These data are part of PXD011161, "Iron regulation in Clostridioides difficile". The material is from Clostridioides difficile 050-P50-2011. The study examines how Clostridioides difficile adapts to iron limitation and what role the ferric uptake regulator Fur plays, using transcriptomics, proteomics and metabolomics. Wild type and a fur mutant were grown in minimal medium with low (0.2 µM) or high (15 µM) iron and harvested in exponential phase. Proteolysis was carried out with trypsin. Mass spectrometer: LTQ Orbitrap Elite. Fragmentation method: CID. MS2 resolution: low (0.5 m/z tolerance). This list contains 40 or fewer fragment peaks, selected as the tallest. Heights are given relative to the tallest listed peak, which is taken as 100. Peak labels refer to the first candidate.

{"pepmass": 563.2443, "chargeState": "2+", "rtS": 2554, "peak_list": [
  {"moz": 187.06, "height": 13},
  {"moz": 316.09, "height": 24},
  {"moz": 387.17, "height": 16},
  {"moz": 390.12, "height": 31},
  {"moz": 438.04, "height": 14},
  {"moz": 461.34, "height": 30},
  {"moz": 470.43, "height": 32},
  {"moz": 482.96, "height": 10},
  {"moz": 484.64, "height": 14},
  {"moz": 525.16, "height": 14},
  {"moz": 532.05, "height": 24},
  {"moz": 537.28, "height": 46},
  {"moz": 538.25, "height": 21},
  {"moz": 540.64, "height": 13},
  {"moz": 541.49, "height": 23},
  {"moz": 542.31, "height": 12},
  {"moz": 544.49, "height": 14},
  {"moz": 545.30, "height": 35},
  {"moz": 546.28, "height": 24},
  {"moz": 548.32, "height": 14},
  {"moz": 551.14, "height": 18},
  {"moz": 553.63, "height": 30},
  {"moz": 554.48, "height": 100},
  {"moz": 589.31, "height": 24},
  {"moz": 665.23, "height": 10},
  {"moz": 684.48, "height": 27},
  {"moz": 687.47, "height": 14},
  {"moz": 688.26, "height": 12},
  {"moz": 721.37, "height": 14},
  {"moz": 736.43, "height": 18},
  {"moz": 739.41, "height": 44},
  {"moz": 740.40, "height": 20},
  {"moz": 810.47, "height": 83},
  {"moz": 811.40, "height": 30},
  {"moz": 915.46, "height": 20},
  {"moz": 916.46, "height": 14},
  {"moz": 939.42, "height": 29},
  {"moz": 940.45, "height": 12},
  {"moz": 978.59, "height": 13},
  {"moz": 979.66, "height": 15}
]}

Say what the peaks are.
390.12 b3, 461.34 b4, 554.48 precursor-H2O++, 665.23 y5, 721.37 b6, 736.43 y6, 978.59 y8, 979.66 b8

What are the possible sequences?
M(+15.99)ELAEMEEK (confident)

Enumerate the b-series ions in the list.
b3, b4, b6 and b8.

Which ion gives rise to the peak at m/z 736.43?
m/z 736.43 is y6: the last 6 residues (AEMEEK), charge 1+.

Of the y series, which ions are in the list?
y5, y6 and y8.

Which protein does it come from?
Peptide chain release factor 1 (prfA, Q180Y2), residues 79 to 87.